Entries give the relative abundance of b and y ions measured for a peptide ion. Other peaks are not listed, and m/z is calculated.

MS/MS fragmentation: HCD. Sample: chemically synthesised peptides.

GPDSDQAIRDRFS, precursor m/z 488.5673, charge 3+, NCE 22
mass=106.050;height=1 [y_1]
mass=155.081;height=14 [b_2]
mass=270.108;height=11 [b_3]
mass=357.140;height=2 [b_4]
mass=432.738;height=2 [y_7^2]
mass=472.167;height=2 [b_5]
mass=496.767;height=12 [y_8^2]
mass=554.281;height=11 [y_9^2]
mass=597.797;height=36 [y_10^2]
mass=655.310;height=100 [y_11^2]
mass=703.837;height=1 [y_12^2]

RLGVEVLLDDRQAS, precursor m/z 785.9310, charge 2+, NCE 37
mass=106.050;height=4 [y_1]
mass=177.087;height=4 [y_2]
mass=270.192;height=5 [b_2]
mass=305.146;height=3 [y_3]
mass=426.282;height=7 [b_4]
mass=461.247;height=54 [y_4]
mass=498.298;height=2 [b_9^2]
mass=555.325;height=27 [b_5]
mass=576.274;height=100 [y_5]
mass=633.862;height=26 [b_11^2]
mass=654.393;height=24 [b_6]
mass=691.301;height=6 [y_6]
mass=697.891;height=10 [b_12^2]
mass=733.410;height=8 [b_13^2]
mass=767.477;height=28 [b_7]
mass=804.385;height=6 [y_7]
mass=880.561;height=20 [b_8]
mass=917.469;height=9 [y_8]
mass=995.588;height=78 [b_9]
mass=1016.537;height=13 [y_9]
mass=1110.615;height=35 [b_10]
mass=1145.580;height=8 [y_10]
mass=1301.670;height=13 [y_12]
mass=1414.754;height=10 [y_13]

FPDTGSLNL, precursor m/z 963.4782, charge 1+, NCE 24
mass=245.128;height=7 [b_2]
mass=246.145;height=6 [y_2]
mass=360.155;height=6 [b_3]
mass=461.203;height=22 [b_4]
mass=503.282;height=5 [y_5]
mass=518.225;height=18 [b_5]
mass=604.330;height=27 [y_6]
mass=605.257;height=34 [b_6]
mass=718.341;height=100 [b_7]
mass=719.357;height=10 [y_7]
mass=816.410;height=30 [y_8]
mass=832.384;height=82 [b_8]

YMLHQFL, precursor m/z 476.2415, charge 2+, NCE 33
mass=132.102;height=100 [y_1]
mass=279.170;height=38 [y_2]
mass=295.111;height=40 [b_2]
mass=337.160;height=20 [b_5^2]
mass=407.229;height=32 [y_3]
mass=544.288;height=91 [y_4]
mass=545.254;height=48 [b_4]
mass=657.372;height=61 [y_5]
mass=673.313;height=75 [b_5]
mass=788.412;height=56 [y_6]
mass=820.381;height=30 [b_6]

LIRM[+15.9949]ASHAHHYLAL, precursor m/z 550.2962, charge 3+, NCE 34
mass=132.102;height=22 [y_1]
mass=203.139;height=20 [y_2]
mass=383.277;height=1 [b_3]
mass=413.224;height=4 [b_7^2]
mass=448.742;height=2 [b_8^2]
mass=517.272;height=39 [b_9^2]
mass=585.801;height=100 [b_10^2]
mass=601.349;height=1 [b_5]
mass=616.345;height=2 [y_5]
mass=667.333;height=35 [b_11^2]
mass=688.381;height=3 [b_6]
mass=723.875;height=12 [b_12^2]
mass=759.393;height=5 [b_13^2]
mass=825.440;height=3 [b_7]
mass=896.477;height=8 [b_8]
mass=1033.536;height=10 [b_9]

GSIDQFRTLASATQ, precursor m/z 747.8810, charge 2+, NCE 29
mass=145.061;height=2 [b_2]
mass=147.076;height=82 [y_1]
mass=248.124;height=100 [y_2]
mass=258.145;height=2 [b_3]
mass=319.161;height=9 [y_3]
mass=373.172;height=5 [b_4]
mass=406.193;height=8 [y_4]
mass=477.230;height=5 [y_5]
mass=501.230;height=2 [b_5]
mass=509.769;height=2 [b_9^2]
mass=545.288;height=3 [b_10^2]
mass=588.804;height=3 [b_11^2]
mass=624.323;height=2 [b_12^2]
mass=674.846;height=4 [b_13^2]
mass=804.400;height=5 [b_7]
mass=847.463;height=6 [y_8]
mass=905.448;height=4 [b_8]
mass=994.532;height=5 [y_9]
mass=1018.532;height=13 [b_9]
mass=1089.569;height=25 [b_10]
mass=1122.590;height=3 [y_10]
mass=1176.601;height=15 [b_11]
mass=1237.617;height=6 [y_11]
mass=1247.638;height=31 [b_12]
mass=1348.686;height=18 [b_13]

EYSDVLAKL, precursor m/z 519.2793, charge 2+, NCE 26
mass=132.102;height=21 [y_1]
mass=260.197;height=62 [y_2]
mass=272.197;height=2 [y_5^2]
mass=293.113;height=15 [b_2]
mass=331.234;height=66 [y_3]
mass=373.226;height=8 [y_7^2]
mass=380.145;height=1 [b_3]
mass=444.318;height=100 [y_4]
mass=454.758;height=5 [y_8^2]
mass=495.172;height=3 [b_4]
mass=543.386;height=39 [y_5]
mass=594.241;height=3 [b_5]
mass=658.413;height=34 [y_6]
mass=707.325;height=2 [b_6]
mass=745.445;height=98 [y_7]
mass=778.362;height=2 [b_7]
mass=906.457;height=1 [b_8]
mass=908.509;height=6 [y_8]

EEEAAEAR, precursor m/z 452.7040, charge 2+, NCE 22
mass=175.119;height=8 [y_1]
mass=223.622;height=1 [y_4^2]
mass=246.156;height=45 [y_2]
mass=259.092;height=16 [b_2]
mass=259.140;height=4 [y_5^2]
mass=323.661;height=10 [y_6^2]
mass=375.199;height=69 [y_3]
mass=388.135;height=3 [b_3]
mass=446.236;height=100 [y_4]
mass=459.172;height=2 [b_4]
mass=517.273;height=72 [y_5]
mass=646.315;height=55 [y_6]
mass=775.358;height=1 [y_7]

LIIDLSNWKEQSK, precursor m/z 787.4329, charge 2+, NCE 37
mass=147.113;height=13 [y_1]
mass=227.175;height=100 [b_2]
mass=234.145;height=22 [y_2]
mass=340.259;height=4 [b_3]
mass=362.203;height=12 [y_3]
mass=455.286;height=23 [b_4]
mass=460.235;height=3 [y_7^2]
mass=491.246;height=32 [y_4]
mass=503.751;height=9 [y_8^2]
mass=542.313;height=2 [b_9^2]
mass=560.293;height=7 [y_9^2]
mass=617.807;height=9 [y_10^2]
mass=619.341;height=37 [y_5]
mass=674.349;height=7 [y_11^2]
mass=805.420;height=21 [y_6]
mass=919.463;height=20 [y_7]
mass=1006.495;height=38 [y_8]
mass=1119.579;height=20 [y_9]
mass=1234.606;height=28 [y_10]
mass=1347.690;height=21 [y_11]

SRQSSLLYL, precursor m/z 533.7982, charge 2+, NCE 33
mass=132.102;height=12 [y_1]
mass=244.140;height=1 [b_2]
mass=295.165;height=35 [y_2]
mass=330.177;height=2 [b_6^2]
mass=459.231;height=1 [b_4]
mass=546.263;height=6 [b_5]
mass=659.347;height=51 [b_6]
mass=772.431;height=100 [b_7]
mass=935.495;height=19 [b_8]